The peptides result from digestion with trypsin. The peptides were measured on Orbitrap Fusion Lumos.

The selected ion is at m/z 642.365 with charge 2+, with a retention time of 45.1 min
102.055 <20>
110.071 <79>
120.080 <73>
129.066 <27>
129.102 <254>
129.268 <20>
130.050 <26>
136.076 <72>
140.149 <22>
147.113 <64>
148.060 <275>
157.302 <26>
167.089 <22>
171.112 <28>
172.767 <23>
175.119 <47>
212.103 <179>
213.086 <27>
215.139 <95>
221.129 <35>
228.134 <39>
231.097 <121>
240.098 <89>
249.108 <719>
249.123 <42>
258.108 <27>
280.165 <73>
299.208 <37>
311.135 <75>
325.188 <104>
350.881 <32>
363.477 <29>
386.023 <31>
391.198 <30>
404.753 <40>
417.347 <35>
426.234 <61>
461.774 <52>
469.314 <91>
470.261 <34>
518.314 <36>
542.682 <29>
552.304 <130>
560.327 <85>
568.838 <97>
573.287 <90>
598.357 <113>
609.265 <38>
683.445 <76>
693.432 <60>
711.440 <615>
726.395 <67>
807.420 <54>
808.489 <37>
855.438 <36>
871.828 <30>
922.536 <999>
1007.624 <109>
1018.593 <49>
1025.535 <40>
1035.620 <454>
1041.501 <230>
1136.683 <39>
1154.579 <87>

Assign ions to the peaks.
y1 = 148.06, y2 = 249.11, y5 = 573.29, b3 = 299.21, b5 = 469.31, b6 = 598.36, b7 = 711.44, b8 = 808.49, b8++ = 404.75, b9 = 922.54, b9++ = 461.77, b10 = 1035.62, b10++ = 518.31, b11++ = 568.84, y1-H2O = 130.05, y2-H2O = 231.10, b7-H2O = 693.43, b10-NH3 = 1018.59, b11-NH3++ = 560.33, a7 = 683.45, a10 = 1007.62, internal GL = 171.11, internal PN = 212.10, internal IT = 215.14, internal NI = 228.13, internal LPN = 325.19, internal PNIT = 426.23, imm. E = 102.06

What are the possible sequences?
KGLGLELPNITE (firm, 99%)

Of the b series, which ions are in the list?
b3, b5, b6, b7, b8, b9, b10 and b11.